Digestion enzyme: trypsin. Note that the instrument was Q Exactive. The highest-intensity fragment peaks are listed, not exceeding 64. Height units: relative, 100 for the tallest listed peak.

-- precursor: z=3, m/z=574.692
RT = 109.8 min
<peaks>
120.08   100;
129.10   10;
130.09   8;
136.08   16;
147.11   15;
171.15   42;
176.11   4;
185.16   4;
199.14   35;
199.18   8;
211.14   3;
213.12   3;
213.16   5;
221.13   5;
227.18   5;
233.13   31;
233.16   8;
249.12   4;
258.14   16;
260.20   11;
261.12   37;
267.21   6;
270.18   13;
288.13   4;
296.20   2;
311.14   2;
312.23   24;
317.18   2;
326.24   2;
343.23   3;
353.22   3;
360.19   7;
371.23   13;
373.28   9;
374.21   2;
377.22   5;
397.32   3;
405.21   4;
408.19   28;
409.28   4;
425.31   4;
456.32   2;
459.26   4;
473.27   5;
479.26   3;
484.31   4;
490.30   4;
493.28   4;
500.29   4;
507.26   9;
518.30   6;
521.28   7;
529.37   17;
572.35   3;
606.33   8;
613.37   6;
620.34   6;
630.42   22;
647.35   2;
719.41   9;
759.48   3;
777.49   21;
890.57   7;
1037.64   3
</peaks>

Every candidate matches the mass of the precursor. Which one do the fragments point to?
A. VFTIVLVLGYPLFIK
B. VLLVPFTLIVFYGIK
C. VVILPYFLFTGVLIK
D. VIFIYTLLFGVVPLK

Answer: C
Matches among the b and y ions: 2 for A, 5 for B, 11 for C and 5 for D.

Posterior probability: 99%
Fragment assignments: 120.08 imm(F), 129.10 y1-18, 130.09 y1-17, 136.08 imm(Y), 147.11 y1, 171.15 a2, 185.16 internal-VI-28, 199.14 b2, 199.18 internal-IL-28, 211.14 internal-LP, 213.16 internal-VI, 221.13 internal-FT-28, 227.18 internal-IL, 233.13 internal-PY-28, 249.12 internal-FT, 258.14 internal-TGV, 260.20 y2, 261.12 internal-PY, 270.18 internal-GVL, 311.14 internal-YF, 312.23 b3, 326.24 internal-VIL, 371.23 internal-TGVL, 373.28 y3, 374.21 internal-LPY, 397.32 a4, 405.21 internal-FTGV, 408.19 internal-PYF, 425.31 b4, 521.28 internal-LPYF, 529.37 y5, 630.42 y6, 759.48 y7-18, 777.49 y7, 890.57 y8, 1037.64 y9